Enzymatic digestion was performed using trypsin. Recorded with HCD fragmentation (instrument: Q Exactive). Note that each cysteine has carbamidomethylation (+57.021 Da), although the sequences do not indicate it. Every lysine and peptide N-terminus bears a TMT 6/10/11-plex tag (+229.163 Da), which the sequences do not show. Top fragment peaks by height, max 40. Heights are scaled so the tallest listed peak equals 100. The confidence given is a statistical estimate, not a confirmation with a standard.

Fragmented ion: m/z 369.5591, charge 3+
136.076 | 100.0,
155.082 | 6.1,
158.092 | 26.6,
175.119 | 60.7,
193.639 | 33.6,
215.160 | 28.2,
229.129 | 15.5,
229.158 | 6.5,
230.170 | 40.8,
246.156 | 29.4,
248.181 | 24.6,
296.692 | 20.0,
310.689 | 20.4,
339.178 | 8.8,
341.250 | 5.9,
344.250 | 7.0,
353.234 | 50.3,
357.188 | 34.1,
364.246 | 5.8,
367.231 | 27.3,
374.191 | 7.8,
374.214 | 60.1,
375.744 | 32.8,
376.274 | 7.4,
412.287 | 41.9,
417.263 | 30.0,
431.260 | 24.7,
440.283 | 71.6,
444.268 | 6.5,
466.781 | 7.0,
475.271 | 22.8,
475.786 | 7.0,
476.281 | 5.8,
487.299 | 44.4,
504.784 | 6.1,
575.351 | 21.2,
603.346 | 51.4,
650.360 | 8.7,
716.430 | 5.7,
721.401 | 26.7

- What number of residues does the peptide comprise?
  7 residues.

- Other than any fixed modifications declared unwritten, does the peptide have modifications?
  None to report.

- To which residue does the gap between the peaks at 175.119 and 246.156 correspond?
  The separation is 71.037, consistent with alanine (A) at residue mass 71.037.

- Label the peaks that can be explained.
  y1	175.119
y2	246.156
y3	374.214
y4	487.299
y5	650.360
y6	721.401
b1(2+)	193.639
b2(2+)	229.158
b3(2+)	310.689
b4(2+)	367.231
b5(2+)	431.260
b6(2+)	466.781
y1-NH3	158.092
y2-NH3	229.129
y3-NH3	357.188
b2-NH3	440.283
b3-NH3	603.346
b4-NH3	716.430
Y immonium	136.076
intact tag	230.170

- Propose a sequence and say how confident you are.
  * RAYLQAR (0.99)